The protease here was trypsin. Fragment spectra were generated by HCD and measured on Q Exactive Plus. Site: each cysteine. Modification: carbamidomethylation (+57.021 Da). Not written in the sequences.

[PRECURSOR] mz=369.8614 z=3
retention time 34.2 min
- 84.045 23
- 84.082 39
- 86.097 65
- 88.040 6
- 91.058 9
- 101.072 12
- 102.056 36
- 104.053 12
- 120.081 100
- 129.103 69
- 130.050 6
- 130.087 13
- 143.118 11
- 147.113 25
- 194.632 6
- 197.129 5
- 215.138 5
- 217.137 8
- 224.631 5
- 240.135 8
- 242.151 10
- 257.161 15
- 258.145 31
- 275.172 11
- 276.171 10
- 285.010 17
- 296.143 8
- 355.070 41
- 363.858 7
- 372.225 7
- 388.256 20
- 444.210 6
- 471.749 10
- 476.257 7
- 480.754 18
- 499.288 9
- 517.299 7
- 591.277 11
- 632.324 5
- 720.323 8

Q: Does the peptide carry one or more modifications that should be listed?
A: No.

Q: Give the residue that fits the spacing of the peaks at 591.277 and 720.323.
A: The match is glutamate (E): gap 129.046, residue mass 129.043.

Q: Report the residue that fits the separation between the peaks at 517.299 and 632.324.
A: That is a gap of 115.025, so it matches aspartate (D) (residue mass 115.027).

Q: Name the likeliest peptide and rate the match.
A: FKAEDELQK
Conf.: very high
Not ruled out: -

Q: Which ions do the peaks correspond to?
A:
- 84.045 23 [imm E-H2O]
- 84.082 39 [imm K-NH3]
- 86.097 65 [imm L/I]
- 88.040 6 [imm D]
- 91.058 9 [unassigned]
- 101.072 12 [imm Q]
- 102.056 36 [imm E]
- 104.053 12 [unassigned]
- 120.081 100 [imm F]
- 129.103 69 [y1-H2O]
- 130.050 6 [unassigned]
- 130.087 13 [y1-NH3]
- 143.118 11 [unassigned]
- 147.113 25 [y1]
- 194.632 6 [y3^2]
- 197.129 5 [unassigned]
- 215.138 5 [unassigned]
- 217.137 8 [unassigned]
- 224.631 5 [unassigned]
- 240.135 8 [unassigned]
- 242.151 10 [internal LQ]
- 257.161 15 [y2-H2O]
- 258.145 31 [y2-NH3]
- 275.172 11 [y2]
- 276.171 10 [b2]
- 285.010 17 [unassigned]
- 296.143 8 [b5^2]
- 355.070 41 [unassigned]
- 363.858 7 [precursor-H2O^3]
- 372.225 7 [unassigned]
- 388.256 20 [y3]
- 444.210 6 [internal KAED]
- 471.749 10 [y8-H2O^2]
- 476.257 7 [unassigned]
- 480.754 18 [y8^2]
- 499.288 9 [y4-H2O]
- 517.299 7 [y4]
- 591.277 11 [b5]
- 632.324 5 [y5]
- 720.323 8 [b6]

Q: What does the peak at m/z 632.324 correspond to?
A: At m/z 632.324 the ion is y5, which denotes the last 5 residues (DELQK), charge 1+.

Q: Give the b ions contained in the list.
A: b2, b5 and b6.

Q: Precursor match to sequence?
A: +1.4 ppm, based on a calculated m/z of 369.8609.